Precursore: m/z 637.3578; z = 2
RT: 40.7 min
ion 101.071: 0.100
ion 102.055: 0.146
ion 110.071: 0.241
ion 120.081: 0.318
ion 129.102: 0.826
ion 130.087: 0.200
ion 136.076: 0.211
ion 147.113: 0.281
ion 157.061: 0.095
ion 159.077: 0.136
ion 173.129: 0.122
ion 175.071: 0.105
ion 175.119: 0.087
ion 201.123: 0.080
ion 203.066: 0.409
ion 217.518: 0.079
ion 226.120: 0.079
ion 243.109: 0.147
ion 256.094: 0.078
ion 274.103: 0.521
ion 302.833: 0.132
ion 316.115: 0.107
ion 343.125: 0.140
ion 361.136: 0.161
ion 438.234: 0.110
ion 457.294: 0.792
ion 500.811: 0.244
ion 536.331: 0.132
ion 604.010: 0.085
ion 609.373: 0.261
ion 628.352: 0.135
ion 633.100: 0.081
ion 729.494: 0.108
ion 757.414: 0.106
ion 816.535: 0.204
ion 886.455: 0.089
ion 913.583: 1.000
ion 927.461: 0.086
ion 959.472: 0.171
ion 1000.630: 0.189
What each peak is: 147.113 = y1, 729.494 = y6, 816.535 = y7, 913.583 = y8, 457.294 = y8++, 500.811 = y9++, 536.331 = y10++, 203.066 = b2, 274.103 = b3, 361.136 = b4, 129.102 = y1-H2O, 130.087 = y1-NH3, 256.094 = b3-H2O, 343.125 = b4-H2O, 175.071 = a2, 628.352 = prec-H2O++, 159.077 = internal AS, 173.129 = internal SI-CO, 201.123 = internal SI
Match: SDASPSSIRILK
Probability: 99%
Next best: none close
Precursor mass error: -2.1 ppm | Explained intensity: 66% | Bonds covered: 6 of 11 | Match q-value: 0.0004 | Protein: DNA replication licensing factor MCM5 (Mcm5, P49718) | Protein positions: 130-141 | Organism: Mus musculus | Observed mass: 1272.701 Da | Residues whose order the peaks leave open: S1-D2, S7-L11

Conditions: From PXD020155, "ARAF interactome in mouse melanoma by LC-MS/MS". The sample derives from Mus musculus. Recorded for this sample: strain: NRAS-mutated mouse melanoma cells; material: cultured melanoma cells; medium: HAM F-12 with 10% fetal bovine serum; extract: anti-ARAF immunoprecipitation, on-bead tryptic digest. Enzyme used for proteolysis: trypsin. Tandem mass spectra were obtained on Q Exactive HF-X by means of HCD fragmentation.